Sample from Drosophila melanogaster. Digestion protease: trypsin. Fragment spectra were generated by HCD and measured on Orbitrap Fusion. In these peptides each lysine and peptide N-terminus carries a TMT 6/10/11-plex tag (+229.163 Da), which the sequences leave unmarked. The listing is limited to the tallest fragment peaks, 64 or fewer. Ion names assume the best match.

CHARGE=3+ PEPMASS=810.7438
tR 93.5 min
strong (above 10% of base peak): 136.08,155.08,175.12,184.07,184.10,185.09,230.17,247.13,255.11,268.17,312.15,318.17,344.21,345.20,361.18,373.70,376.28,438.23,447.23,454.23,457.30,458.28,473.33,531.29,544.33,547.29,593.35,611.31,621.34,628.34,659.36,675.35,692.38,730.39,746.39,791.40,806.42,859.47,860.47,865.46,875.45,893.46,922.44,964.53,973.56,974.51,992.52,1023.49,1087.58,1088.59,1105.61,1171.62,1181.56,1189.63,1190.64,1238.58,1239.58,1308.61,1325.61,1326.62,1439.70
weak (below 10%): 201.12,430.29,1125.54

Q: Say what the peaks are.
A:
y(6)	628.34
b(6)	893.46
b(3)	621.34
b(4)	692.38
b(6)-H2O	875.45
tag ion	230.17
b(5)	806.42
y(1)	175.12
y(7)	791.40
b(7)	992.52
b(2)	458.28
y(8)	922.44
b(1)	345.20
b(8)-NH3	1088.59
y(13) isotope	1326.62
y(9)	1023.49
y(13)	1325.61
b(7)-H2O	974.51
y(12) isotope	1239.58
y(12)	1238.58
a(6)	865.46
immonium Y	136.08
y(6)-NH3	611.31
y(3)	361.18
b(8)	1105.61
a(7)	964.53
y(11)	1181.56
internal PG	155.08
internal PGIAD	454.23
y(5)	531.29
internal PGI	268.17
a(3)	593.35
a(2)	430.29
internal LS	201.12

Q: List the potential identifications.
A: DLYANSVLSGGTTMYPGIADR (0.99)

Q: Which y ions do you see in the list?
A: y1, y3, y5, y6, y7, y8, y9, y11, y12 and y13.

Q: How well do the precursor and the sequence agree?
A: The theoretical m/z is 810.7439, which gives an error of -0.2 ppm.